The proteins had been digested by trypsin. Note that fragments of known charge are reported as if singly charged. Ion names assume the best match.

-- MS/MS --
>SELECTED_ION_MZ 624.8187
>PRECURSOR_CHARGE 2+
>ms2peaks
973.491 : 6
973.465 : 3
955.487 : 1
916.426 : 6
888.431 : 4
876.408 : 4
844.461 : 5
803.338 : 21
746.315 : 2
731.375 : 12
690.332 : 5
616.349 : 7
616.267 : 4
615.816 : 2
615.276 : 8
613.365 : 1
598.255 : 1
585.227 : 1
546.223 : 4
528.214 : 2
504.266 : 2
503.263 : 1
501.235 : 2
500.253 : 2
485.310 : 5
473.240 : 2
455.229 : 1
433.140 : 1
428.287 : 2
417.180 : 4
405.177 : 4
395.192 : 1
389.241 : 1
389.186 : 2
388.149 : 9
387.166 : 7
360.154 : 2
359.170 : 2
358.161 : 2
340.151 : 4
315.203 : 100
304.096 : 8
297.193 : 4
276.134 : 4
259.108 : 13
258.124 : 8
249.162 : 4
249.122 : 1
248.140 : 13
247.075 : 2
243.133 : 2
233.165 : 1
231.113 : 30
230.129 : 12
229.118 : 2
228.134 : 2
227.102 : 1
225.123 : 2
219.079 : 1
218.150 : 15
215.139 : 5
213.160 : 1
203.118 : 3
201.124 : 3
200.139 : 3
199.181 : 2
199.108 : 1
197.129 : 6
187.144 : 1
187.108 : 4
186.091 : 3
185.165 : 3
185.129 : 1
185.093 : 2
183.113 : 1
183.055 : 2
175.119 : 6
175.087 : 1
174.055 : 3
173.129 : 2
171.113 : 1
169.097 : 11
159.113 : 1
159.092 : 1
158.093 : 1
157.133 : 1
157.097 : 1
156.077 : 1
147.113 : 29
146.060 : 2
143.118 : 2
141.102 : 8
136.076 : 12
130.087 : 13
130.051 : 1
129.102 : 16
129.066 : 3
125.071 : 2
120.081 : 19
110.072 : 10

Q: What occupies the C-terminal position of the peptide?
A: Lysine, written K.

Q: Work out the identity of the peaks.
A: 147.113 [y1 +K] | 218.150 [y2 +A] | 315.203 [y3 +P] | 428.287 [y4 +I] | 485.310 [y5 +G] | 616.349 [y6 +M] | 731.375 [y7 +D] | 844.461 [y8 +I] | 276.134 [b2 +QF] | 405.177 [b3 +E] | 129.102 [y1-H2O] | 130.087 [y1-NH3] | 200.139 [y2-H2O] | 201.124 [y2-NH3] | 297.193 [y3-H2O] | 955.487 [y9-H2O] | 258.124 [b2-H2O] | 259.108 [b2-NH3] | 387.166 [b3-H2O] | 388.149 [b3-NH3] | 500.253 [b4-H2O] | 501.235 [b4-NH3] | 615.276 [b5-H2O] | 616.267 [b5-NH3] | 746.315 [b6-H2O] | 803.338 [b7-H2O] | 916.426 [b8-H2O] | 248.140 [a2] | 615.816 [precursor-H2O²⁺] | 141.102 [internal PA-CO] | 143.118 [internal GI-CO] | 169.097 [internal PA] | 171.113 [internal GI] | 215.139 [internal EI-CO] | 219.079 [internal DM-CO] | 225.123 [internal EI-H2O] | 229.118 [internal ID] | 243.133 [internal EI] | 247.075 [internal DM] | 304.096 [internal DMG] | 340.151 [internal EID-H2O] | 358.161 [internal EID] | 417.180 [internal IDMG] | 120.081 [Imm-F]

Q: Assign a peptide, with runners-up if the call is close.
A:
* QFEIDMGIPAK, 0.99

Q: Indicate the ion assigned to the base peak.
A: The peak at m/z 315.203 is assigned to y3, which represents the last 3 residues (PAK), charge 1+.

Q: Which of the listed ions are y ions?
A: y1, y2, y3, y4, y5, y6, y7 and y8.